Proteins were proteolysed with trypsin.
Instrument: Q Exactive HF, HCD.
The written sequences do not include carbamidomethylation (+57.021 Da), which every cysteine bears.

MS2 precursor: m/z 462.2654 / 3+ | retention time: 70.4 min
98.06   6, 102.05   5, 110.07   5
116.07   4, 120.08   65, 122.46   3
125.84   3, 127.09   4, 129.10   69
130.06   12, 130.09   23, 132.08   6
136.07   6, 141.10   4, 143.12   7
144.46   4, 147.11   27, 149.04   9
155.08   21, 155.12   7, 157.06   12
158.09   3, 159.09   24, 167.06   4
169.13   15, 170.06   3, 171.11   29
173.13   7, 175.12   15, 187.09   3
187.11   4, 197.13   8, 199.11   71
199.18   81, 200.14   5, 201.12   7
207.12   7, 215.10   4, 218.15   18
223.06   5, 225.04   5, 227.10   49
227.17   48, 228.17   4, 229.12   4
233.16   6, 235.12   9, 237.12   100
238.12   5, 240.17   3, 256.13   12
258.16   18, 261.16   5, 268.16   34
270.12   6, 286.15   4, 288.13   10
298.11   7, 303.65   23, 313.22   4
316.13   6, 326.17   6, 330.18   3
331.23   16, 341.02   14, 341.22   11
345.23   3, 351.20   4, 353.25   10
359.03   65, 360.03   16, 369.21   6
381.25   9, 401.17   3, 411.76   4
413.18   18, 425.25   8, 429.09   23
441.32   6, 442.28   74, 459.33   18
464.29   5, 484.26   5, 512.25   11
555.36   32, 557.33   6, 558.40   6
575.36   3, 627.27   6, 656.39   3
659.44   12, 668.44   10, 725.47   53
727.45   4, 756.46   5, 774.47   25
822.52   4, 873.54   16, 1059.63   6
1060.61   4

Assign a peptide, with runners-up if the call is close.
VPEWVDTVKLAK - 0.99

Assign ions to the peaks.
147.11 [y1] | 218.15 [y2] | 331.23 [y3] | 459.33 [y4] | 558.40 [y5] | 659.44 [y6] | 774.47 [y7] | 873.54 [y8] | 1059.63 [y9] | 197.13 [b2] | 326.17 [b3] | 512.25 [b4] | 129.10 [y1-H2O] | 130.09 [y1-NH3] | 200.14 [y2-H2O] | 201.12 [y2-NH3] | 441.32 [y4-H2O] | 756.46 [y7-H2O] | 169.13 [a2] | 102.05 [immonium E] | 159.09 [immonium W]

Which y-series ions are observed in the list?
y1, y2, y3, y4, y5, y6, y7, y8 and y9.